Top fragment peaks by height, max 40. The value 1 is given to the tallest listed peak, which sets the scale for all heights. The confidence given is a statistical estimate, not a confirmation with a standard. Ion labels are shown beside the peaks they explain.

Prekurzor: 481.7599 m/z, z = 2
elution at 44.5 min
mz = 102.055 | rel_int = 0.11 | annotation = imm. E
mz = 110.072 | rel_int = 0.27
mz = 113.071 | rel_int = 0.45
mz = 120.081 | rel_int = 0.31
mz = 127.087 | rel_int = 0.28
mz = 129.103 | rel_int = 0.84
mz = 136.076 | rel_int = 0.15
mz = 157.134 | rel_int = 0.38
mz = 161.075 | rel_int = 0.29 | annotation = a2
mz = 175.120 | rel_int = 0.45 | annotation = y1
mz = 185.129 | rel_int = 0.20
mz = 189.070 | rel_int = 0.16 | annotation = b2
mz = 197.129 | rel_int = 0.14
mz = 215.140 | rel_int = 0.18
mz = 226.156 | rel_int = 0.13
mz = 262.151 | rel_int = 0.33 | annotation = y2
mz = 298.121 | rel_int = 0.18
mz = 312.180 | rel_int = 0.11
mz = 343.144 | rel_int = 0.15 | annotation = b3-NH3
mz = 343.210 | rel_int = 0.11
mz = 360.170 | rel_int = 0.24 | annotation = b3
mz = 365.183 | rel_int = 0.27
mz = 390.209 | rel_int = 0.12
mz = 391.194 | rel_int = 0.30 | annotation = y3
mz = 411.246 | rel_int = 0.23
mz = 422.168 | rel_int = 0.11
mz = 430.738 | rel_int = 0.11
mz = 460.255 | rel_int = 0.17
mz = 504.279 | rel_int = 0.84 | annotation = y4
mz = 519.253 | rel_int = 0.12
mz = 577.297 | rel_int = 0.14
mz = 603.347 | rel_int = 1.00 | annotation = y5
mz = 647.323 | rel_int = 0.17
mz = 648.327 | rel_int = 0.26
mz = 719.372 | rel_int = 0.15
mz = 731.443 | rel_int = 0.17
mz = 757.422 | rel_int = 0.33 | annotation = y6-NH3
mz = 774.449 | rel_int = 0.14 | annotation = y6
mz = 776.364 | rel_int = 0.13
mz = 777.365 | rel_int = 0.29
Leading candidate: GMK(+43.01)VIESR
Certainty: 0.85
Mods: carbamylation on K3
Source protein: Tropomyosin alpha-1 chain (Tpm1, P58771)
Species: Mus musculus
Precursor neutral mass: 961.505 Da

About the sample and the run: The sample comes from Mus musculus. Conditions of this sample: genotype: wild type; health: healthy. Proteins were subjected to digestion with trypsin. The measurements used Q Exactive HF-X as the mass spectrometer and HCD for fragmentation.